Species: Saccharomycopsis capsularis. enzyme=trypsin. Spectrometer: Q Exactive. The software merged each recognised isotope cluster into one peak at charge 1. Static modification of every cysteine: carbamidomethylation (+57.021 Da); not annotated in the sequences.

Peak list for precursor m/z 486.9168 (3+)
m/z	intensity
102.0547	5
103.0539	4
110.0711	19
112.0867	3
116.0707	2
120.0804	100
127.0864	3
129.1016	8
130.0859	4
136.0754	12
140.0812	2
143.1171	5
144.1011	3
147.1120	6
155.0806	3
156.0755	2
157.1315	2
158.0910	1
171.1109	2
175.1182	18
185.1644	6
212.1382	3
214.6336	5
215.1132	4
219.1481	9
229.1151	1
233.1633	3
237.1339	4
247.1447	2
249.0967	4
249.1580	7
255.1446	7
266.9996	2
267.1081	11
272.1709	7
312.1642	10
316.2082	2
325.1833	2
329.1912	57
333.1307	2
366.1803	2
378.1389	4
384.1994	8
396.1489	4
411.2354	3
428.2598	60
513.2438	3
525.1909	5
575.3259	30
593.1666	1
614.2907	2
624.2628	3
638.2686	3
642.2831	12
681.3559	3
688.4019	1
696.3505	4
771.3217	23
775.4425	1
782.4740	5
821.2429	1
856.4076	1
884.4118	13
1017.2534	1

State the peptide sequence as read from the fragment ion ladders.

The precursor's neutral mass is 1457.729 Da, given m/z 486.9168 and charge 3+.

Take water plus a proton (19.018) as the start and read the y series from the C-terminus:
y1 175.1182: +156.1004 = R
y2 272.1709: +97.0527 = P
y3 329.1912: +57.0203 = G
y4 428.2598: +99.0686 = V
y5 575.3259: +147.0661 = F
y6 688.4019: +113.0760 = L/I
What remains between the final y ion and the whole peptide (MH+)? 770.33 = a gap, not read here

Reading from the N-terminal end, the b series starts at a proton (1.007):
b2 247.1447: +246.1374 = maybe F + V; order not shown
b3 384.1994: +137.0547 = H
b4 513.2438: +129.0444 = E
b5 642.2831: +129.0393 = E
b6 771.3217: +129.0386 = E
b7 884.4118: +113.0901 = L/I

From these steps alone: <246.1374>HEEELFVGPR. Mass does not tell L from I, so L stands for either.

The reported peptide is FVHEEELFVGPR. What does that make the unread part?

FV weighs 246.137, for the gap of 246.1374.
Peptide mass: 1457.730 Da (calculated).

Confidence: high, 99%
Ions assigned:
y1 175.1182
y2 272.1709
y3 329.1912
y4 428.2598
y4++ 214.6336
y5 575.3259
y6 688.4019
b2 247.1447
b3 384.1994
b4 513.2438
b5 642.2831
b6 771.3217
b7 884.4118
y1-NH3 158.0910
y2-NH3 255.1446
y3-NH3 312.1642
y4-NH3 411.2354
a2 219.1481
a5 614.2907
int. GP-CO 127.0864
int. GP 155.0806
int. VH 237.1339
int. HE-H2O 249.0967
int. HE 267.1081
int. HEE-H2O 378.1389
int. HEE 396.1489
int. HEEE 525.1909
imm E 102.0547
imm H 110.0711
imm R-NH3 112.0867
imm F 120.0804